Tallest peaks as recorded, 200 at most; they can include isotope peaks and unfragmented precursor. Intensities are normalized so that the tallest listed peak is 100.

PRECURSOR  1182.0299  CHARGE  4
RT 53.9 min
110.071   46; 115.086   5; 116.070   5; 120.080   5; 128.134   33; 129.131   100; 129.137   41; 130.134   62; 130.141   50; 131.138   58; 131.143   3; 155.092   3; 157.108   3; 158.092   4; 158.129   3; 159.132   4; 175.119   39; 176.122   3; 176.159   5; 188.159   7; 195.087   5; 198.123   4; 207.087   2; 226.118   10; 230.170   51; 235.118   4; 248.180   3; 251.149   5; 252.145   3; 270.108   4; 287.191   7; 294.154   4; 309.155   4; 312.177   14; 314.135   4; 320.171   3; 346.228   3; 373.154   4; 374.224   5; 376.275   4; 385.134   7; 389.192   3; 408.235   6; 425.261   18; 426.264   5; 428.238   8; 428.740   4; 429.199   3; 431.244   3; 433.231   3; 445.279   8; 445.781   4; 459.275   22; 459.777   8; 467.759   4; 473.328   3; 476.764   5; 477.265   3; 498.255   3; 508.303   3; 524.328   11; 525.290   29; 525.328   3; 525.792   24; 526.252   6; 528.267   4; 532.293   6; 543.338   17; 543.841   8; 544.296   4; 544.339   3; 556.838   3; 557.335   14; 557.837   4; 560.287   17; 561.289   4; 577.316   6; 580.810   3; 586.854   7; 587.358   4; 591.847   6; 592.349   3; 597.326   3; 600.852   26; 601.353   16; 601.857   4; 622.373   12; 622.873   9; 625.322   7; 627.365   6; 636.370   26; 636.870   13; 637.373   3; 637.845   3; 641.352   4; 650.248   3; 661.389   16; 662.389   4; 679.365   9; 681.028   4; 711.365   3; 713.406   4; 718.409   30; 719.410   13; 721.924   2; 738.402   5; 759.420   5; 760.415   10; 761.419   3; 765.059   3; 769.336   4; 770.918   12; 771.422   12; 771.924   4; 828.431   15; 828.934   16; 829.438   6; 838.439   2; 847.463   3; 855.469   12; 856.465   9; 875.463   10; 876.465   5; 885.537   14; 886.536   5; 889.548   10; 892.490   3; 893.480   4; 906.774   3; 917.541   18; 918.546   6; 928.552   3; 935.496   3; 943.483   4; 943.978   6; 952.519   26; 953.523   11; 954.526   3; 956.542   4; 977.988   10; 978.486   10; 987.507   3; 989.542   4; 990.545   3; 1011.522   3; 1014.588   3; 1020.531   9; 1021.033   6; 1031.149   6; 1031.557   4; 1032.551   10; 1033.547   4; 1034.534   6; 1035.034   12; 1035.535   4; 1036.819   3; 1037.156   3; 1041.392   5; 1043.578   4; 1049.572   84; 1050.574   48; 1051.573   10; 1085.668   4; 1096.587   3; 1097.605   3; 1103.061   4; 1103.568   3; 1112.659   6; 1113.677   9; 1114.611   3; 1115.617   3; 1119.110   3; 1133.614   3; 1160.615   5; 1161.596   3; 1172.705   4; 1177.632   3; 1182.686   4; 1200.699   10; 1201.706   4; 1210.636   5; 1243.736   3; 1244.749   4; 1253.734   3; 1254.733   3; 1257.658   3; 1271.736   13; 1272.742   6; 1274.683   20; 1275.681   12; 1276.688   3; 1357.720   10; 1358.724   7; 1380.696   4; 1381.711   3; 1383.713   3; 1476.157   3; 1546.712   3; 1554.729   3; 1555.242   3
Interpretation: [TMT6plex]-GSGEK[TMT6plex]PVSAPGDDTES[Phospho]LHS[Phospho]QGEEEFDM[Oxidation]PQPPHGHVLHR, more likely than not, 75% or [TMT6plex]-GSGEK[TMT6plex]PVSAPGDDT[Phospho]ESLHS[Phospho]QGEEEFDM[Oxidation]PQPPHGHVLHR, less likely, 20%
Protein match: TP53-binding protein 1 (TP53BP1, Q12888)
Identified fragments under the best match:
- 129.131: reporter
- 1049.572: y9
- 130.134: reporter
- 131.138: reporter
- 230.170: tag ion
- 130.141: reporter
- 1050.574: y9 M+1
- 110.071: imm(H)
- 129.137: reporter
- 175.119: y1
- 128.134: reporter
- 718.409: y6
- 525.290: y9 2+
- 952.519: y8
- 600.852: b8 2+
- 636.370: b9 2+
- 525.792: y9 2+ M+1
- 459.275: b5 2+
- 1274.683: y11
- 425.261: y3
- 917.541: b5
- 560.287: b4
- 661.389: y5
- 601.353: b8 2+ M+1
- 828.934: b13 2+ M+1
- 828.431: b13 2+
- 312.177: y2
- 557.335: b7 2+
- 636.870: b9 2+ M+1
- 1271.736: b9
- 719.410: y6 M+1
- 1275.681: y11 M+1
- 770.918: b12 2+
- 855.469: y7
- 771.422: b12 2+ M+1
- 1035.034: b17-H3PO4 2+ M+1
- 524.328: y4
- 953.523: y8 M+1
- 1357.720: y12-CH4SO
- 1200.699: b8
- 1032.551: y9-NH3
- 1051.573: y9 M+2
- 889.548: a5
- 226.118: int. PQ
- 977.988: b16-H3PO4 2+
- 978.486: b16-H3PO4 2+ M+1
- 856.465: y7 M+1
- 679.365: y12-CH4SO 2+
- 459.777: b5 2+ M+1
- 428.238: y7 2+
- 625.322: int. PPHGHV
- 1358.724: y12-CH4SO M+1
- 385.134: int. PGDD
- 287.191: b1
- 1272.742: b9 M+1
- 591.847: b8-H2O 2+
- 918.546: b5 M+1
- 1034.534: b17-H3PO4 2+
- 532.293: a4
- 829.438: b13 2+ M+2
- 526.252: int. PPHGH
- 408.235: y3-NH3
- 627.365: b9-H2O 2+
- 943.978: b15 2+ M+1
- 476.764: y8 2+
- 251.149: int. LH
- 195.087: int. HG
- 1160.615: y10-NH3
- 374.224: b2
- 120.080: imm(F)
- 426.264: y3 M+1
- 373.154: int. M[Oxidation]PQ
- 1172.705: a8
- 198.123: int. PQ-CO
- 771.924: b12 2+ M+2
- 561.289: b4 M+1
- 557.837: b7 2+ M+1
- 235.118: int. PH
- 158.092: y1-NH3
- 662.389: y5 M+1
- 294.154: int. GHV
- 601.857: b8 2+ M+2
- 270.108: int. PGD
- 713.406: b11 2+
- 1033.547: y9-NH3 M+1
- 528.267: int. PHGHV
- 428.740: y7 2+ M+1
- 1244.749: a9 M+1
- 943.483: b15 2+
- 1201.706: b8 M+1
- 641.352: int. PHGHVL
- 1103.061: b18-H3PO4 2+
- 1035.535: b17-H3PO4 2+ M+2
- 131.143: reporter
- 711.365: y12 2+
- 1276.688: y11 M+2
- 431.244: b3
- 592.349: b8-H2O 2+ M+1
- 954.526: y8 M+2
- 525.328: y4 M+1
- 389.192: int. PPHG
- 1243.736: a9
- 1253.734: b9-H2O
- 157.108: y1-H2O
- 1257.658: y11-NH3
- 935.496: y8-NH3
- 1177.632: y10
- 1103.568: b18-H3PO4 2+ M+1
- 176.122: y1 M+1
- 580.810: y10-NH3 2+
- 1014.588: b6
- 637.845: y11 2+
- 429.199: int. PHGH
- 1254.733: b9-H2O M+1
- 637.373: b9 2+ M+2
- 477.265: y8 2+ M+1
- 346.228: a2
- 838.439: y7-NH3

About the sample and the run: The sample derives from Homo sapiens. Sample conditions: strain: KKU-100; material: biliary tract cancer cells; extract: IMAC phosphopeptide enrichment. Enzyme used for proteolysis: trypsin. Spectra from Q Exactive.